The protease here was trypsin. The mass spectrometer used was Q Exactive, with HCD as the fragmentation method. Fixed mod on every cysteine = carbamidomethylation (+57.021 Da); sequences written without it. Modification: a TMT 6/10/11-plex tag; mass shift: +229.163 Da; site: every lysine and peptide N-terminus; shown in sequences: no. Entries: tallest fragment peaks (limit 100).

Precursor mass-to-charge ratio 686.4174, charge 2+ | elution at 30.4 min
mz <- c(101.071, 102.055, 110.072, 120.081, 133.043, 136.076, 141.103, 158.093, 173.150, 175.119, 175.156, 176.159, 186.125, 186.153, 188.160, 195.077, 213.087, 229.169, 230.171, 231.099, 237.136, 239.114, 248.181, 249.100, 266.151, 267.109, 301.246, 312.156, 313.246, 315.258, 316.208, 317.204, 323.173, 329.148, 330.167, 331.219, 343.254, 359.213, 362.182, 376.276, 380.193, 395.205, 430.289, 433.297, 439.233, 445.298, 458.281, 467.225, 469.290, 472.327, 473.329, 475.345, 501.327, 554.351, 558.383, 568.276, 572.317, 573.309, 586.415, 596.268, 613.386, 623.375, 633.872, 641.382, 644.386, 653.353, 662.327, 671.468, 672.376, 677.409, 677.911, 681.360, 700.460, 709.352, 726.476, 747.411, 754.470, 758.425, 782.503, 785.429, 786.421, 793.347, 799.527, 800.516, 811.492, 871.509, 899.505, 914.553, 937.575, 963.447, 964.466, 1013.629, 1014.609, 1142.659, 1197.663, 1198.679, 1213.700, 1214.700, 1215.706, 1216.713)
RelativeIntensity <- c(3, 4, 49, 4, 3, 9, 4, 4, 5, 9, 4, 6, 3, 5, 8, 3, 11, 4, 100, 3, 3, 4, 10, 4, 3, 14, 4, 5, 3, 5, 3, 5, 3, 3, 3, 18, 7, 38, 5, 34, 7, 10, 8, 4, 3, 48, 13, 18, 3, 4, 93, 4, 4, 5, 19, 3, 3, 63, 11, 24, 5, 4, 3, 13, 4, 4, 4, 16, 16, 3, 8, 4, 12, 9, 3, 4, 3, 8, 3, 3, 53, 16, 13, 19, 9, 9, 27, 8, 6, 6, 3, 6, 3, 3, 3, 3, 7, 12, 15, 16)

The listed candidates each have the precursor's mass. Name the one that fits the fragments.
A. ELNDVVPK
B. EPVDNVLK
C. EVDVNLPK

EVDVNLPK (C).

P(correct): 99%
Annotated peaks: 102.055 -> E immonium, 230.171 -> tag ion, 329.148 -> int. DVN, 331.219 -> a1+, 359.213 -> b1+, 376.276 -> y1+, 430.289 -> a2+, 458.281 -> b2+, 473.329 -> y2+, 573.309 -> b3+, 586.415 -> y3+, 644.386 -> a4+, 672.376 -> b4+, 677.409 -> precursor-H2O++, 677.911 -> precursor-NH3++, 700.460 -> y4+, 758.425 -> a5+, 782.503 -> y5-NH3+, 786.421 -> b5+, 799.527 -> y5+, 871.509 -> a6+, 899.505 -> b6+, 914.553 -> y6+, 1013.629 -> y7+